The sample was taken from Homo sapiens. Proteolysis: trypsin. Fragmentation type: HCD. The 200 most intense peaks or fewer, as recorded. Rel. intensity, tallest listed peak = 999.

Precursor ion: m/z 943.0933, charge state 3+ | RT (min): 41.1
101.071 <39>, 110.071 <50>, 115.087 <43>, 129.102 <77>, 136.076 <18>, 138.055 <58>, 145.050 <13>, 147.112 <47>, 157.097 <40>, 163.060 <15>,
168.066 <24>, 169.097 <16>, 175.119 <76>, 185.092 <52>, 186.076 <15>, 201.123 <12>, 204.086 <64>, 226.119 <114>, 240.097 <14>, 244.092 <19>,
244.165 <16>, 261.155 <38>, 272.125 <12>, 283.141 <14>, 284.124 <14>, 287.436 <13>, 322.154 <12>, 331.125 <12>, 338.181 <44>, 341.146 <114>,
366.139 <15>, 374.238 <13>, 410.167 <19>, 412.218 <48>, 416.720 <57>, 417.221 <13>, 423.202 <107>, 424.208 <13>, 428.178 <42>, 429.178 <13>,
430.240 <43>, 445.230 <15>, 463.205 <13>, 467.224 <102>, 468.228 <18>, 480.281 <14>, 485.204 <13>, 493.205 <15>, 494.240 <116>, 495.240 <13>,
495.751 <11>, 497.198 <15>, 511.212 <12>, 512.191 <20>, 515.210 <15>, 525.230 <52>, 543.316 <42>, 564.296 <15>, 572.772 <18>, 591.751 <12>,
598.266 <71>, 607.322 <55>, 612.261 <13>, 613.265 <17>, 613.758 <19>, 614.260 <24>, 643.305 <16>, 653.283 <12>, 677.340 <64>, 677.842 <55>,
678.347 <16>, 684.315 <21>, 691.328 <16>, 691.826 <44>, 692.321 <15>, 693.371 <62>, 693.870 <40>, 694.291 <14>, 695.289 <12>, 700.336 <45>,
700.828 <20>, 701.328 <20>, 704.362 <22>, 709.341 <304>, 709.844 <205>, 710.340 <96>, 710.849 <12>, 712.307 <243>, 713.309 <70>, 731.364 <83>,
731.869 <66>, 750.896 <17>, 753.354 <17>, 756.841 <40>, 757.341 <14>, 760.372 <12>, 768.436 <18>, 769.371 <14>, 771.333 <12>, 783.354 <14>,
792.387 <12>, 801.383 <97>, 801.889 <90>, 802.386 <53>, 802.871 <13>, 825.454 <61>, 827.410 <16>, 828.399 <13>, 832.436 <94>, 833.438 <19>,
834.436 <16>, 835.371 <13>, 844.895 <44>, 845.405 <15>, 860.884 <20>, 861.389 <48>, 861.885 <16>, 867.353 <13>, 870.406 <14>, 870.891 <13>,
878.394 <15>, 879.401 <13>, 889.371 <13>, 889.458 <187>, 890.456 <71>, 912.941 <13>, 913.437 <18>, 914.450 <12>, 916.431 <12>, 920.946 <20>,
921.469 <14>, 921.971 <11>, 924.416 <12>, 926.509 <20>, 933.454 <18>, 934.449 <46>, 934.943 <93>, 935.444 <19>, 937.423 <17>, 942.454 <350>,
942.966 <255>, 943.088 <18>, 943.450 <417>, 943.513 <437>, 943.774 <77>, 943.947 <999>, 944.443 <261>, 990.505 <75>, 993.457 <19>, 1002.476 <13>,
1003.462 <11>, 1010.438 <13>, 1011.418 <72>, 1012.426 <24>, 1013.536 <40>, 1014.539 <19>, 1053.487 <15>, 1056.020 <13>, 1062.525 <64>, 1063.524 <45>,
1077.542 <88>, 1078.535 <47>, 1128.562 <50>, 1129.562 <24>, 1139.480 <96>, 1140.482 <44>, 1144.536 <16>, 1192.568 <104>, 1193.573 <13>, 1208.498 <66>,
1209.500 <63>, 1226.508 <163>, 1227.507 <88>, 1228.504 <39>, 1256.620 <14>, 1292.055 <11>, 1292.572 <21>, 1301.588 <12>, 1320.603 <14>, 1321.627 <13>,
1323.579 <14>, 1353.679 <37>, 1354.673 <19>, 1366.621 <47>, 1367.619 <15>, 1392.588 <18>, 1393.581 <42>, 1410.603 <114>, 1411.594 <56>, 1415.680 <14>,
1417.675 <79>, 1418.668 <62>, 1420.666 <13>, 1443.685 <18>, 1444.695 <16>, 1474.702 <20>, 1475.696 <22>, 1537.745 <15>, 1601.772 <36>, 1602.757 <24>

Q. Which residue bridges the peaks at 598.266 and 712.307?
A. A difference of 114.041 is observed; it matches asparagine (N), residue mass 114.043.

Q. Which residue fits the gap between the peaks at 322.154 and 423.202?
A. Measured gap 101.048 versus residue mass 101.048: a match to threonine (T).

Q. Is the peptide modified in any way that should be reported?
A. Yes. Reportable: oxidation on M25.

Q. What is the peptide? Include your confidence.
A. {"SLHEMNPSDQSPSPQDSTGPQLATM[+15.9949]R": "99%"}

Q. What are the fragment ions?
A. 175.119 y1, 322.154 y2, 423.202 y3, 494.240 y4, 607.322 y5, 832.436 y7, 416.720 y7²⁺, 889.458 y8, 445.230 y8²⁺, 990.505 y9, 495.751 y9²⁺, 1077.542 y10, 1192.568 y11, 1417.675 y13, 709.341 y13²⁺, 1601.772 y15, 801.383 y15²⁺, 844.895 y16²⁺, 201.123 b2, 338.181 b3, 467.224 b4, 598.266 b5, 712.307 b6, 1011.418 b9, 1139.480 b10, 1226.508 b11, 613.758 b11²⁺, 1323.579 b12, 1410.603 b13, 430.240 y4-CH4SO, 768.436 y7-CH4SO, 825.454 y8-CH4SO, 926.509 y9-CH4SO, 1013.536 y10-CH4SO, 1128.562 y11-CH4SO, 1256.620 y12-CH4SO, 1353.679 y13-CH4SO, 677.340 y13-CH4SO²⁺, 700.336 y13-H2O²⁺, 700.828 y13-NH3²⁺, 792.387 y15-H2O²⁺, 694.291 b6-H2O, 878.394 b8-H2O, 1208.498 b11-H2O, 653.283 b12-H2O²⁺, 1392.588 b13-H2O, 1393.581 b13-NH3, 867.353 b16-NH3²⁺, 684.315 a6, 937.423 prec-NH3³⁺, 943.088 prec³⁺, 157.097 int(PS-CO), 185.092 int(PS), 226.119 int(PQ), 244.092 int(DQ), 272.125 int(SPS), 283.141 int(GPQ), 331.125 int(SDQ), 341.146 int(PQD), 428.178 int(PSDQ), 512.191 int(HEMN), 515.210 int(PSDQS), 525.230 int(PSPQD), 612.261 int(PSDQSP), 101.071 Q immonium, 110.071 H immonium, 417.221 y7²⁺+i, 424.208 y3+i, 429.178 int(PSDQ)+i, 468.228 b4+i, 495.240 y4+i, 614.260 b11²⁺+i, 677.842 y13-CH4SO²⁺+i, 678.347 y13-CH4SO²⁺+2i, 695.289 b6-H2O+i, 701.328 y13-NH3²⁺+i, 709.844 y13²⁺+i, 710.340 y13²⁺+2i, 713.309 b6+i, 801.889 y15²⁺+i, 802.386 y15²⁺+2i, 833.438 y7+i, 834.436 y7+2i, 879.401 b8-H2O+i, 890.456 y8+i, 1012.426 b9+i, 1014.539 y10-CH4SO+i, 1078.535 y10+i, 1129.562 y11-CH4SO+i, 1140.482 b10+i, 1193.573 y11+i, 1209.500 b11-H2O+i, 1227.507 b11+i, 1228.504 b11+2i, 1354.673 y13-CH4SO+i, 1418.668 y13+i

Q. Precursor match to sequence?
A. The calculated m/z is 943.0922, so the error is +1.1 ppm.